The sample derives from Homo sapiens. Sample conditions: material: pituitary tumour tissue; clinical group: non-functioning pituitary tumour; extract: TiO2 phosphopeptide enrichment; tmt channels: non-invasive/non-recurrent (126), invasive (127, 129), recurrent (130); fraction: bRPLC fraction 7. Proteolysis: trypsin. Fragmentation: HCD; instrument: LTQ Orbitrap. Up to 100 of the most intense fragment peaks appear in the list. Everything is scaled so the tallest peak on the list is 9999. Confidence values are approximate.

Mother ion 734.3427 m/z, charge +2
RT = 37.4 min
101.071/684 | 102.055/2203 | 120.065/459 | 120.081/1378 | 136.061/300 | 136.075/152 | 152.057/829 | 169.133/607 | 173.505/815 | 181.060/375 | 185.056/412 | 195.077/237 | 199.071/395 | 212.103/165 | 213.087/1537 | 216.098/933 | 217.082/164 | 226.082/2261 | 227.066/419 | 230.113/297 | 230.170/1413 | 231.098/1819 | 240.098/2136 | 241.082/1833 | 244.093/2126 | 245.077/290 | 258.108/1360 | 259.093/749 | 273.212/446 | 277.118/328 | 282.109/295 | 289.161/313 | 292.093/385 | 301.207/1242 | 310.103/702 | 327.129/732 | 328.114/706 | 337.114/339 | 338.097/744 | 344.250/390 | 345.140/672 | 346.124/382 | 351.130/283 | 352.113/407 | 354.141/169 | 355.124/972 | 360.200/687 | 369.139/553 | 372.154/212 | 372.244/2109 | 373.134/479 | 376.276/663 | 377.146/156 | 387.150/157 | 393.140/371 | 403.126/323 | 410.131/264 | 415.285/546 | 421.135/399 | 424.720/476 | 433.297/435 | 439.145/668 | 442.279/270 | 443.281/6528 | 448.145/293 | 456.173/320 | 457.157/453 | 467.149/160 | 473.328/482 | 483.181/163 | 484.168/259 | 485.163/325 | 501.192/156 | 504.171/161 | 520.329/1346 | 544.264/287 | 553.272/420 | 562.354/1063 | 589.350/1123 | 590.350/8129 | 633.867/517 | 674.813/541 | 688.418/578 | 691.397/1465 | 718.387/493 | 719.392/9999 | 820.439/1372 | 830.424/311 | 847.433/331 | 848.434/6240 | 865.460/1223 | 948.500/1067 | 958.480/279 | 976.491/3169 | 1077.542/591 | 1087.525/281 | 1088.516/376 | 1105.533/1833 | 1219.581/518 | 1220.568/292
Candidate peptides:
* [TMT6plex]-AAAFEEQENET (prob. 99%)
Matched intensity: 73%; Backbone bonds with an ion: 10 of 10; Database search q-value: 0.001; Protein match: Talin-1 (TLN1, Q9Y490); Taxon: Homo sapiens; Order not shown by the fragments: none
Annotated peaks: 120.065 [y1 +T] | 301.207 [b1 +[TMT6plex]-A] | 372.244 [b2 +A] | 443.281 [b3 +A] | 590.350 [b4 +F] | 719.392 [b5 +E] | 848.434 [b6 +E] | 976.491 [b7 +Q] | 1105.533 [b8 +E] | 1219.581 [b9 +N] | 102.055 [y1-H2O] | 231.098 [y2-H2O] | 345.140 [y3-H2O] | 346.124 [y3-NH3] | 830.424 [b6-H2O] | 958.480 [b7-H2O] | 1087.525 [b8-H2O] | 1088.516 [b8-NH3] | 273.212 [a1] | 344.250 [a2] | 415.285 [a3] | 562.354 [a4] | 691.397 [a5] | 820.439 [a6] | 948.500 [a7] | 1077.542 [a8] | 216.098 [EN-CO internal] | 226.082 [EN-H2O internal] | 230.113 [EQ-CO internal] | 240.098 [EQ-H2O internal] | 241.082 [EE-H2O internal] | 244.093 [EN internal] | 258.108 [EQ internal] | 259.093 [EE internal] | 277.118 [FE internal] | 354.141 [QEN-H2O internal] | 355.124 [ENE-H2O internal] | 369.139 [EEQ-H2O internal] | 372.154 [QEN internal] | 373.134 [ENE internal] | 387.150 [EEQ internal] | 501.192 [EQEN internal] | 101.071 [Imm-Q] | 120.081 [Imm-F] | 230.170 [intact tag]